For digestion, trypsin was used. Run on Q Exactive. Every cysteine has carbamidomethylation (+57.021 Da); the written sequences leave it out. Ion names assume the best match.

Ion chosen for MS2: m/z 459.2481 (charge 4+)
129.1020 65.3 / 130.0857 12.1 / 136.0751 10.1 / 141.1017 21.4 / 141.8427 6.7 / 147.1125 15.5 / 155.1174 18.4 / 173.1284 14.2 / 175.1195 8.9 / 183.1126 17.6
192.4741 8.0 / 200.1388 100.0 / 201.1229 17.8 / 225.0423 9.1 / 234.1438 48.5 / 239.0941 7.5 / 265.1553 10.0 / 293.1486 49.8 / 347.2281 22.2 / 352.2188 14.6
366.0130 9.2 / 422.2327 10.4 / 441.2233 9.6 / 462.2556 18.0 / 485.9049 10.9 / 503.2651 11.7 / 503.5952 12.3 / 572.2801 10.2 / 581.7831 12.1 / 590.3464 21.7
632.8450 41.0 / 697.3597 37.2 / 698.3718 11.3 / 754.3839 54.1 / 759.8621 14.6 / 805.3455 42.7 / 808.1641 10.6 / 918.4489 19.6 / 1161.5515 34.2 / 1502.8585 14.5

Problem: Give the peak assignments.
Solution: 147.1125 = y1 | 234.1438 = y2 | 347.2281 = y3 | 462.2556 = y4 | 590.3464 = y5 | 352.2188 = y6²⁺ | 632.8450 = y10²⁺ | 422.2327 = y10³⁺ | 697.3597 = y11²⁺ | 754.3839 = y12²⁺ | 503.2651 = y12³⁺ | 129.1020 = y1-H2O | 130.0857 = y1-NH3 | 200.1388 = a2 | 173.1284 = int IS-CO | 183.1126 = int IS-H2O | 201.1229 = int IS | 503.5952 = y12³⁺ 13C

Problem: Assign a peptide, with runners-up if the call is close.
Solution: NIVNEFREELKDISK 99%

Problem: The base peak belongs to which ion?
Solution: The signal at m/z 200.1388 corresponds to a2, namely the first 2 residues (NI), charge 1+, minus CO.